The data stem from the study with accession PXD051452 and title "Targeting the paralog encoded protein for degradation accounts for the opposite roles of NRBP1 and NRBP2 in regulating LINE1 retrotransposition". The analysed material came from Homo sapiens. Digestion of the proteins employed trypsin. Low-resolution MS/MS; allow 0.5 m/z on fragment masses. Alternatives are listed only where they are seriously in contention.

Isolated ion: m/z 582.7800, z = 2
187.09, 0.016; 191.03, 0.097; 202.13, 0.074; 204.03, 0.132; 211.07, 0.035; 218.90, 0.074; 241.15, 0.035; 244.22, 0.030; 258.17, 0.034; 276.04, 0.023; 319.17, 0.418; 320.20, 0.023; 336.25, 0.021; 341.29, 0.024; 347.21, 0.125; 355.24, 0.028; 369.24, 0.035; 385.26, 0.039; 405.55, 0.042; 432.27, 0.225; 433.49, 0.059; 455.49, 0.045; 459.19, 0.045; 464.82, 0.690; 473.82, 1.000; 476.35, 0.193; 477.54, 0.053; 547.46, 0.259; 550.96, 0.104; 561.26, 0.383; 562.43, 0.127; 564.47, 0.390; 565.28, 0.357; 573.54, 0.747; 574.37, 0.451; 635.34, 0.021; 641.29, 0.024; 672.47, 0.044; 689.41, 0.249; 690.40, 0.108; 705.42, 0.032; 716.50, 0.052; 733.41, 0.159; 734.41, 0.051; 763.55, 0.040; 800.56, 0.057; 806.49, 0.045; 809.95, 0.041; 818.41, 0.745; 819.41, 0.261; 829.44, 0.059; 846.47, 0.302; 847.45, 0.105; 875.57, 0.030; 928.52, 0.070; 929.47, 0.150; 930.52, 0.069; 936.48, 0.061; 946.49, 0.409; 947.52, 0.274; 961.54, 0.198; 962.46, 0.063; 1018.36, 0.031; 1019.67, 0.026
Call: AFQEQEIDGK
Probability: 99%
Modifications: none
Molecular formula: C50H77N13O19
Mass error: -0.4 ppm
Matched intensity: 70%
Bonds covered: 9 of 9
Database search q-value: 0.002
Residues whose order the peaks leave open: none
Fragment ions:
204.03  y2+
432.27  y4+
561.26  y5+
689.41  y6+
818.41  y7+
946.49  y8+
473.82  y8++
547.46  y9++
347.21  b3+
476.35  b4+
733.41  b6+
846.47  b7+
961.54  b8+
1018.36  b9+
187.09  y2-NH3+
928.52  y8-H2O+
929.47  y8-NH3+
459.19  b4-NH3+
829.44  b7-NH3+
191.03  a2+
319.17  y3+ or a3+
573.54  precursor-H2O++
477.54  b4+ iso1
562.43  y5+ iso1
690.40  y6+ iso1
734.41  b6+ iso1
819.41  y7+ iso1
847.45  b7+ iso1
930.52  y8-NH3+ iso1
947.52  y8+ iso1
962.46  b8+ iso1